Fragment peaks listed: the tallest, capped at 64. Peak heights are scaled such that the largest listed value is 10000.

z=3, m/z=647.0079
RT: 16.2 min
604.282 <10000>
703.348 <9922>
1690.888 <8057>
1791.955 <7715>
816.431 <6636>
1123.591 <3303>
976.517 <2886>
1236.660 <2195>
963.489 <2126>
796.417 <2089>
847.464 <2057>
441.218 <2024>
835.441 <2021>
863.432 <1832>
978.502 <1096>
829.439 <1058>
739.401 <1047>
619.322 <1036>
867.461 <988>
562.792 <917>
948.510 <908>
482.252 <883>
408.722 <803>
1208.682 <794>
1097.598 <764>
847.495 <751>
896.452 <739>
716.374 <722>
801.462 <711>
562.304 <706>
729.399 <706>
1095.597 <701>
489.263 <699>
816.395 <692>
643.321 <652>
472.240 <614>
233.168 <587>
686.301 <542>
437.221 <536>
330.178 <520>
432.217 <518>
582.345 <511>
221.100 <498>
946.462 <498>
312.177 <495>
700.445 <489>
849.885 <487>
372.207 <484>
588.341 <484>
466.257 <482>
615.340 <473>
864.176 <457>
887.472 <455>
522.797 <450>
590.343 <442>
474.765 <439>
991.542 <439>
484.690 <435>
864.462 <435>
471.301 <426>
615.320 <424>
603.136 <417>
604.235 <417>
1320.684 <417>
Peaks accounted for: [(312.177, "y2"), (330.178, "b3-H2O"), (408.722, "y6 2+"), (432.217, "b7 2+"), (441.218, "y3"), (482.252, "y7 2+"), (562.304, "b9 2+"), (604.282, "y4"), (619.322, "b5"), (703.348, "y5"), (716.374, "b6"), (796.417, "y12 2+"), (816.431, "y6"), (835.441, "a7"), (863.432, "b7"), (887.472, "y14-H2O 2+"), (946.462, "y7-NH3"), (963.489, "y7"), (976.517, "b8"), (1095.597, "a9"), (1123.591, "b9"), (1208.682, "a10"), (1236.660, "b10"), (1320.684, "y10"), (1690.888, "y13"), (1791.955, "y14")]
Top hit: FTVDRPFLFLVYEHR, secure, 99%
Modified residues: none; Molecular formula: C94H135N23O22; Precursor mass error: -6.9 ppm; Share of listed intensity explained: 74%; Cleavages seen: 12 of 14; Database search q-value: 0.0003; Measured neutral mass: 1938.002 Da

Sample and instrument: The enzyme used for digestion was trypsin.